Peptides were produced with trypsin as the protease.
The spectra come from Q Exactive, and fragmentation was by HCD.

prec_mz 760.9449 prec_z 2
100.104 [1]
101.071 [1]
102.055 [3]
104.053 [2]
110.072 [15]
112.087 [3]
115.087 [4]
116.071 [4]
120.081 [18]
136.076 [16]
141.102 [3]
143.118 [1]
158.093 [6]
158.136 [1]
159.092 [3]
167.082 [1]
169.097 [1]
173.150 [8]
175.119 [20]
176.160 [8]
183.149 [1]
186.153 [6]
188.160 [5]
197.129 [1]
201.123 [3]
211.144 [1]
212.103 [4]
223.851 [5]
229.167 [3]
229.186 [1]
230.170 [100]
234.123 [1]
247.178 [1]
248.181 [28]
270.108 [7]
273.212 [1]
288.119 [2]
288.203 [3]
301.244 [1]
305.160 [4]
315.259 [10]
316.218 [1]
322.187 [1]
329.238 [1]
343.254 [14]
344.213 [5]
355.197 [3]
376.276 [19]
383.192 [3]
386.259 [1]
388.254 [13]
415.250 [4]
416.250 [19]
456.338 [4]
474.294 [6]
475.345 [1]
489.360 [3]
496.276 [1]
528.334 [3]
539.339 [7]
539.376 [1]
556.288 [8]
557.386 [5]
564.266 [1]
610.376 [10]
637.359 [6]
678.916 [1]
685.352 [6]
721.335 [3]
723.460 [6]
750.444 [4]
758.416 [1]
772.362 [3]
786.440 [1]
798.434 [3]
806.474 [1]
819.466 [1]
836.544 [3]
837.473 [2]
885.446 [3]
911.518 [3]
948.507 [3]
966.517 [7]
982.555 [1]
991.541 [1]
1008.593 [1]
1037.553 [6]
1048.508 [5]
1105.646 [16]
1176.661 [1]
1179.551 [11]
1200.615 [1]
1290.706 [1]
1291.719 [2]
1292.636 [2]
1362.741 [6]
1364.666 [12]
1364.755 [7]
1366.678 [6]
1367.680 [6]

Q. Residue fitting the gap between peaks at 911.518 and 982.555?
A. The step is 71.037; alanine (A) has residue mass 71.037 and matches it.

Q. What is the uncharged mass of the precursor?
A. 1519.875 Da, obtained as 2 × (m/z − 1.00728).

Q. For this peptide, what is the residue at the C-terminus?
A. K = lysine.

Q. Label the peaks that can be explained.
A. [(376.276, "y1 +K[+229.1629]"), (539.339, "y2 +Y"), (610.376, "y3 +A"), (723.460, "y4 +L"), (836.544, "y5 +I"), (1008.593, "y7 +GD"), (1105.646, "y8 +P"), (416.250, "b1 +[+229.1629]-W"), (685.352, "b4 +PGD"), (798.434, "b5 +I"), (911.518, "b6 +L"), (982.555, "b7 +A"), (388.254, "a1"), (270.108, "internal PGD"), (383.192, "internal PGDI"), (496.276, "internal PGDIL"), (136.076, "imm Y"), (159.092, "imm W"), (230.170, "intact tag")]

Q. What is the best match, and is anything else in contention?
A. [+229.1629]-WPGDILAYK[+229.1629], confident, 99%
Likely co-fragmented peptide: [+229.1629]-IMYLSEAYFR/2 at m/z 761.40, with y1 175.119, y2 322.187, b2 474.294, y4 556.288, b3 637.359, b4 750.444, y6 772.362, b5 837.473, y7 885.446, b6 966.517, b7 1037.553, y8 1048.508, y9 1179.551, b8 1200.615